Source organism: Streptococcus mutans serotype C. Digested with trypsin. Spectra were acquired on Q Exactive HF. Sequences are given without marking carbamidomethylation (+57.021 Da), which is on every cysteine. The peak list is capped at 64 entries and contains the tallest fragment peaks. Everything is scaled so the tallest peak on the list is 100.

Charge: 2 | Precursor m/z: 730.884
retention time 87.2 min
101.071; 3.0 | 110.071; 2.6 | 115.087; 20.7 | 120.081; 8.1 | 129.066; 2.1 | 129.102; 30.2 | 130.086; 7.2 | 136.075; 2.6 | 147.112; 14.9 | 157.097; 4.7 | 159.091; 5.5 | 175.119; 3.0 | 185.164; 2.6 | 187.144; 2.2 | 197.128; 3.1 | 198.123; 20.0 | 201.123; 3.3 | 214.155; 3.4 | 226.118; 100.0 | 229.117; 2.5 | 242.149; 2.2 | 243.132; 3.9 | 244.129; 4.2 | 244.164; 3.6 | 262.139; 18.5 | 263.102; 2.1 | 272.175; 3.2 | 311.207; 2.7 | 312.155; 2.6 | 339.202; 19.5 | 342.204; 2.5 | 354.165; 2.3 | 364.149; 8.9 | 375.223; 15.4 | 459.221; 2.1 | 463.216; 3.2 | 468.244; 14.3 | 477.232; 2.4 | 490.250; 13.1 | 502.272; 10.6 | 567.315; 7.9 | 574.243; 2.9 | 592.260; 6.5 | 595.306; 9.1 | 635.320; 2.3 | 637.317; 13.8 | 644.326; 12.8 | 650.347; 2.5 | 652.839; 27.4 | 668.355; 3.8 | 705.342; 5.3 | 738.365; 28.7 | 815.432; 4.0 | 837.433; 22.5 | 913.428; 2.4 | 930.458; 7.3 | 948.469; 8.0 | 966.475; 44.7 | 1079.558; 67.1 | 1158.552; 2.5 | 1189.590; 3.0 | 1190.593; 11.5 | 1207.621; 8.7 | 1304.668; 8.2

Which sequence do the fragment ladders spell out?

The precursor at m/z 730.884 with charge 2+ has a neutral mass of 1459.753 Da.

y-ion series, C-terminus onward, starting at 19.018 (water plus a proton):
y1 147.112: +128.094 = K
y2 262.139: +115.027 = D
y3 375.223: +113.084 = L/I
y4 490.250: +115.027 = D
y5 637.317: +147.067 = F
y6 738.365: +101.048 = T
y7 837.433: +99.068 = V
y8 966.475: +129.042 = E
y9 1079.558: +113.083 = L/I
y10 1207.621: +128.063 = Q
y11 1304.668: +97.047 = P
Remainder from the last y ion to MH+: 156.09 = tentatively R, or G + V, order unknown

Combined: [156.09]PQLEVTFDLDK. These steps give only the mass of each gap. Any L could be I.

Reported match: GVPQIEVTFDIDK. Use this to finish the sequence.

Gap 156.09 -> GV (156.090)
Its calculated mass is 1459.756 Da, and the precursor gives 1459.753.

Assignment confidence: 99%
Fragment annotation: {"immonium Q": 101.071, "immonium F": 120.081, "a2": 129.102, "y1-NH3": 130.086, "y1": 147.112, "b2": 157.097, "int. VP": 197.128, "int. PQ-CO": 198.123, "int. VT": 201.123, "int. QI-CO": 214.155, "int. PQ": 226.118, "int. EV": 229.117, "int. QI": 242.149, "int. IE": 243.132, "y2-H2O": 244.129, "y2": 262.139, "int. FD": 263.102, "int. PQI": 339.202, "int. IEV": 342.204, "int. TFD": 364.149, "y3": 375.223, "int. VTFD": 463.216, "int. PQIE": 468.244, "int. EVTF": 477.232, "y4": 490.250, "int. PQIEV": 567.315, "y10-H2O^2": 595.306, "y5": 637.317, "y11-NH3^2": 644.326, "y11^2": 652.839, "int. PQIEVT": 668.355, "y6": 738.365, "y7": 837.433, "y8-H2O": 948.469, "y8": 966.475, "y9": 1079.558, "y10-NH3": 1190.593, "y10": 1207.621, "y11": 1304.668}